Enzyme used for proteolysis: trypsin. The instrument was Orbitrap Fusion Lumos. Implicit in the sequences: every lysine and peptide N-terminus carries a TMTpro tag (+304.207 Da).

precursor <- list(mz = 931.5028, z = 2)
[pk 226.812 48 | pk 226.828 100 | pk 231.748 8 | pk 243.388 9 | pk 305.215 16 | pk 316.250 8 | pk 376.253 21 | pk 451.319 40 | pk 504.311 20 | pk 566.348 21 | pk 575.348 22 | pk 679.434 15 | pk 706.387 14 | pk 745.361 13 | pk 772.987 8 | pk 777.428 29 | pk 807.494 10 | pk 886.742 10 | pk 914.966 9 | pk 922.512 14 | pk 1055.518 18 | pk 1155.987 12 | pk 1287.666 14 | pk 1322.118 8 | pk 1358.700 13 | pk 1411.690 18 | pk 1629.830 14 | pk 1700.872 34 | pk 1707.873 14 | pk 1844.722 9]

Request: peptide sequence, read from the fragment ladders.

For the precursor at m/z 931.5028 in charge state 2+, the neutral mass is 1860.991 Da.

y series, C-terminal residue first, counted from water plus a proton (19.018):
y1 451.319: +432.301 = K(+304.21)
y2 566.348: +115.029 = D
y3 679.434: +113.086 = L/I
y4 807.494: +128.060 = Q
y5 922.512: +115.018 = D
y(n) 1287.666: +365.154 = an unassigned stretch
y(n) 1358.700: +71.034 = A
Last y ion to whole peptide (MH+): 503.30 = maybe A + Q, after taking off the terminal +304.21; order not shown

We read the b series from the N-terminus, starting from a proton (1.007):
b1 376.253: +375.246 = A with the terminal +304.21
b2 504.311: +128.058 = Q
b3 575.348: +71.037 = A
b4 706.387: +131.039 = M
b5 777.428: +71.041 = A
b7 1055.518: +278.090 = maybe D + Y, or F + M, or M + M(+15.99); order not shown
b(n) 1411.690: +356.172 = an unassigned stretch
MH+ minus water minus the last b ion: 432.30 = K(+304.21)

b 777.428 plus y 922.512 differs from the neutral mass plus two protons by 163.07 = Y

The assignment is AQAMAYDQIDK, and calculation gives its mass as 1860.990 Da. The ladders do not distinguish L from I.

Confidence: 99%
Peaks accounted for: {"305.215": "intact tag", "376.253": "b1", "451.319": "y1", "504.311": "b2", "566.348": "y2", "575.348": "b3", "679.434": "y3", "706.387": "b4", "777.428": "b5", "807.494": "y4", "922.512": "y5", "1055.518": "b7", "1287.666": "y8", "1358.700": "y9", "1411.690": "b10"}